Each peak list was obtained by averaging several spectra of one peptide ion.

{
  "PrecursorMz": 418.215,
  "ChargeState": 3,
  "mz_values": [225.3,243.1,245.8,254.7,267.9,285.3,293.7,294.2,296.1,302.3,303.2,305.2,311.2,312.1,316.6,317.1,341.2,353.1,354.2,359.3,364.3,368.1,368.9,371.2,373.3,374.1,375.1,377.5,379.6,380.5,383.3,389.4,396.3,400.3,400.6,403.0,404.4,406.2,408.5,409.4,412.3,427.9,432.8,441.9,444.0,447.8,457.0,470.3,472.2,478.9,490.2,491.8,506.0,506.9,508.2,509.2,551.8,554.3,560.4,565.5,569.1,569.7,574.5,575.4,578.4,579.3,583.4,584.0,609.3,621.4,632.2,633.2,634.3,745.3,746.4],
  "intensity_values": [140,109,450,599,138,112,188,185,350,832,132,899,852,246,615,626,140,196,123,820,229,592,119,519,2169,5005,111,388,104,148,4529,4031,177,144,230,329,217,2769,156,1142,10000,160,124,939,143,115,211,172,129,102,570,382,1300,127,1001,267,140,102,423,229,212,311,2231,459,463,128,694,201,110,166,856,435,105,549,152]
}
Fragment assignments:
mz,ion
371.2,y4
508.2,y5 +H
311.2,y6 2+ +L
305.2,y9 3+ +PGH
578.4,y11 2+ +SR
632.2,b6
316.6,b6 2+
745.3,b7 +L
373.3,b7 2+
441.9,b8 2+ +H
506.0,b10 2+ +GA
574.5,b11 2+ +H
383.3,b11 3+
296.1,y3-H2O
490.2,y5-H2O
302.3,y6-H2O 2+
412.3,precursor-H2O 3+
509.2,y5 isotope
633.2,b6 isotope
746.4,b7 isotope
Best candidate: PSRPGHLHGAHS - near certain
Mods: none
Elemental formula: C53H81N21O15
Monoisotopic mass: 1251.6221 Da
Matched intensity: 54%
Bond coverage: 7 of 11
Source protein: D-amino acid dehydrogenase (dadA, P0A6J5)
Order not shown by the fragments: S2-R3, P4-H6, G9-A10

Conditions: In terms of species, the sample is from Escherichia coli. The method of fragmentation was CID. Fragments were measured at unit resolution, so match them within 0.5 m/z.